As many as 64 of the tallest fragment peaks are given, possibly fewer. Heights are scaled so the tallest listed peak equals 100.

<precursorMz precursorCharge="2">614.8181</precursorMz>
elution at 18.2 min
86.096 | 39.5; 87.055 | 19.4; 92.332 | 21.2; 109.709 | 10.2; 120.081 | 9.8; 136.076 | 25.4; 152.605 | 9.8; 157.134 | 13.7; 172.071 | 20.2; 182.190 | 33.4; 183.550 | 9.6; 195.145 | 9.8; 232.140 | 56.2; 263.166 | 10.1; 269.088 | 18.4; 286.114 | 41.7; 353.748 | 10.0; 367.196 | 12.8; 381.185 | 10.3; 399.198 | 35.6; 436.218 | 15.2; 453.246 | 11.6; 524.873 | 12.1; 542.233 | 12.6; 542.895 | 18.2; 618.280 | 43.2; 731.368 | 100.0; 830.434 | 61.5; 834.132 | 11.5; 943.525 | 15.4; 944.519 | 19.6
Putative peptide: NGNLVLAEADGR
Estimated confidence: high
Modifications: none
Monoisotopic mass: 1227.6208 Da
Precursor error: +0.7 ppm
Explained intensity: 63%
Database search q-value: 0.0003
Neutral mass: 1227.622 Da
Residues the ladder does not order: N1-G2, A7-D10, G11-R12
Annotation: 232.14 [y2], 618.28 [y6], 731.37 [y7], 830.43 [y8], 943.53 [y9], 172.07 [b2], 286.11 [b3], 399.20 [b4], 269.09 [b3-17], 381.19 [b4-18], 87.06 [a1], 86.10 [imm. L/I]

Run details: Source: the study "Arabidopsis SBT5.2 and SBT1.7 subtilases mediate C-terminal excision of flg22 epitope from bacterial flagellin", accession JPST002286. Experimental condition: organism: Arabidopsis thaliana; strain: Columbia; material: native 2D gel piece of submerged culture medium; genotype: wild type; medium: B5 liquid medium with 1% sucrose; extract: in-gel Lys-C/trypsin digest. The protein sample was treated with trypsin for digestion. Fragmentation by HCD; spectra measured on Q Exactive.